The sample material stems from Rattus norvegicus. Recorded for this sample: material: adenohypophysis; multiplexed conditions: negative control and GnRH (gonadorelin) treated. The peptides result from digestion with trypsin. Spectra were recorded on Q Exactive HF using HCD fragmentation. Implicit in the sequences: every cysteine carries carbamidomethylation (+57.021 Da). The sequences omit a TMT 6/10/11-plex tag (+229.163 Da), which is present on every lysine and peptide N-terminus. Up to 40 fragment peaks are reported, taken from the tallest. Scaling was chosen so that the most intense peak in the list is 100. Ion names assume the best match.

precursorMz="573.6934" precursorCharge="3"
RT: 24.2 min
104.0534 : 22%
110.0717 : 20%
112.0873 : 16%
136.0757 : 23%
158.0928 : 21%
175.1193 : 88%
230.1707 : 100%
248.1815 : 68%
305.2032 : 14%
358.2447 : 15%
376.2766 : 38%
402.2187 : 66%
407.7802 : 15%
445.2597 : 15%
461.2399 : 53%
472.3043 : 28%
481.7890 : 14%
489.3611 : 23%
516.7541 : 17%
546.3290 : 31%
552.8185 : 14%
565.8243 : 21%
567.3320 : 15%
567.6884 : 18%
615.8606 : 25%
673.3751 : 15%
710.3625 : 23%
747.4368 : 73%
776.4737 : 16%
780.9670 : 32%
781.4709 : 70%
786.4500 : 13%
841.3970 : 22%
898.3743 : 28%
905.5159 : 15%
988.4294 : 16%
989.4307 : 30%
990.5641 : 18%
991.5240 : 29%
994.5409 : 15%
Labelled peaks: {"376.28": "y(1)+ +K", "489.36": "y(2)+ +L", "776.47": "y(5)+ +SAE", "905.52": "y(6)+ +E", "358.24": "b(2)++ +KQ", "407.78": "b(3)++ +V", "472.30": "b(4)++ +E", "615.86": "b(7)++ +SAE", "567.69": "precursor-H2O+++", "230.17": "whole tag"}
Rank 1: KQVESAELK - 99%
Modifications: only the fixed ones
Calculated mass: 1718.0547 Da
Intensity explained: 25%
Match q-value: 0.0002
From protein: Mitotic arrest deficient 1 like 1 (Mad1l1, A0A8I6A596)